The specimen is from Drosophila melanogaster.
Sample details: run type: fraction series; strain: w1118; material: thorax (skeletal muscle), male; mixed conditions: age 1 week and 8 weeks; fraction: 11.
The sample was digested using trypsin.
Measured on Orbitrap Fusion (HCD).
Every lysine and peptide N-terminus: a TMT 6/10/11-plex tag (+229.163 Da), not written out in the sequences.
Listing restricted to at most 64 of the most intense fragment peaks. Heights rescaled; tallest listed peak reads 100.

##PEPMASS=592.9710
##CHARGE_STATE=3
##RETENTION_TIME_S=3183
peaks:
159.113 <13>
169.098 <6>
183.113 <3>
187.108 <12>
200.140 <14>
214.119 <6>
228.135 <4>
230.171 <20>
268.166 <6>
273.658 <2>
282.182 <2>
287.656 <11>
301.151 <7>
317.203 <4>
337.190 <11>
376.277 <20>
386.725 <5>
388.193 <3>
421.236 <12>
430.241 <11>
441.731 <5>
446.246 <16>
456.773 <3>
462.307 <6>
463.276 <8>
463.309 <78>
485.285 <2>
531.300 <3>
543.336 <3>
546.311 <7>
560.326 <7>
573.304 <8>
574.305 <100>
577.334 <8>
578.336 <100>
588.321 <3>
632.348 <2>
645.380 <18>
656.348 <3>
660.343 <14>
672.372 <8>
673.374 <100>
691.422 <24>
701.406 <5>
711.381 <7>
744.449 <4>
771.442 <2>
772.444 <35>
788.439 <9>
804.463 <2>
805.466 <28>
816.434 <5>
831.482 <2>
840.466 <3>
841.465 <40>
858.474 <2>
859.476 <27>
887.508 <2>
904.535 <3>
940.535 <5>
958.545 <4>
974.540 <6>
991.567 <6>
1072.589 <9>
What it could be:
1. DVSEITGAPEM(ox)LGGR: 55%
2. other: 45%
Identified fragments:
m/z 230.17: cleaved tag
m/z 317.20: a1
m/z 388.19: y7++
m/z 485.29: y5-CH4SO
m/z 531.30: b3
m/z 632.35: a4
m/z 660.34: b4
m/z 711.38: y7-CH4SO